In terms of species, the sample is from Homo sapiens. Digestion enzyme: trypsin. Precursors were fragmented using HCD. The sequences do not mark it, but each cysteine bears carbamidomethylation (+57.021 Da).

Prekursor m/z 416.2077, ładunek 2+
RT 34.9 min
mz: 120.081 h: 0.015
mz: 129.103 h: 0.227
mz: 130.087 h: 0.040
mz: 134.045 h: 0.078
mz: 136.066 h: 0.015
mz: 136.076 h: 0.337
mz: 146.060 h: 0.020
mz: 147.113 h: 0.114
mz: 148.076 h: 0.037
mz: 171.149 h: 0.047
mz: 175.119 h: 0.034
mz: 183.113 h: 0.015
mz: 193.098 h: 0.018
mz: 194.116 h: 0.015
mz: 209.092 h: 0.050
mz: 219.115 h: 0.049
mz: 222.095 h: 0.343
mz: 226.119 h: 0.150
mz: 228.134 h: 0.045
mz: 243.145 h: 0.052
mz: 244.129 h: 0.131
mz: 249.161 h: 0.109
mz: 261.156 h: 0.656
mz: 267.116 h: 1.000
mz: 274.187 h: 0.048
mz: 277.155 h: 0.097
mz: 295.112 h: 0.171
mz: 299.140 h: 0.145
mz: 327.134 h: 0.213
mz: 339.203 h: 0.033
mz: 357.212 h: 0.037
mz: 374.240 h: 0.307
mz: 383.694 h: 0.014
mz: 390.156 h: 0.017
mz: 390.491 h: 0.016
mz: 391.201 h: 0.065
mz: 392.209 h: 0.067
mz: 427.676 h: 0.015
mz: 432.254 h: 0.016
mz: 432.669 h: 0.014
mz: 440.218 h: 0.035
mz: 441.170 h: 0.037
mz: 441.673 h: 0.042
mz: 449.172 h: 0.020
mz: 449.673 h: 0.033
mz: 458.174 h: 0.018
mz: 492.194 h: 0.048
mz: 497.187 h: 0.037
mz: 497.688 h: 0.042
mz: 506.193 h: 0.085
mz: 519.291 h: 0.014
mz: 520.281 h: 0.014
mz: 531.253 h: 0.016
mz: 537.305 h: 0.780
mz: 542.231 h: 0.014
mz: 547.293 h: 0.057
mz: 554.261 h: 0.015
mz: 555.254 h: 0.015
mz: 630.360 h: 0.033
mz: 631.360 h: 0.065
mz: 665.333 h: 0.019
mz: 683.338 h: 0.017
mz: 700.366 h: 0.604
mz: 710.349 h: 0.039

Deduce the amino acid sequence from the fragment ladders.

The precursor at m/z 416.2077, charge 2+, has a neutral mass of 830.401 Da.

Series: y; read from: C-terminus; start: water plus a proton (19.018):
y1 147.113: +128.095 = K
y2 261.156: +114.043 = N
y3 374.240: +113.084 = L/I
y4 537.305: +163.065 = Y
y5 700.366: +163.061 = Y
The last y ion falls 131.04 short of MH+, which corresponds to M

Beginning at a proton (1.007), read the b ions from the N-terminus:
b2 295.112: +294.105 = a gap that could be F + M(+15.99), or M + Y
b3 458.174: +163.062 = Y
MH+ - H2O - last b ion: 355.22 = a stretch of undetermined residues

Result: MYYLNK, 830.400 Da (calculated). Caveat: nothing in these steps tells L from I.

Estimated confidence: 99%
Fragment assignments:
129.103 → y1-H2O
130.087 → y1-NH3
136.076 → Y immonium
147.113 → y1
228.134 → internal-LN
243.145 → y2-H2O
244.129 → y2-NH3
249.161 → internal-YL-CO
261.156 → y2
267.116 → a2
277.155 → internal-YL
295.112 → b2
299.140 → internal-YY-CO
327.134 → internal-YY
357.212 → y3-NH3
374.240 → y3
391.201 → internal-YLN
440.218 → internal-YYL
458.174 → b3
519.291 → y4-H2O
520.281 → y4-NH3
537.305 → y4
554.261 → internal-YYLN
683.338 → y5-NH3
700.366 → y5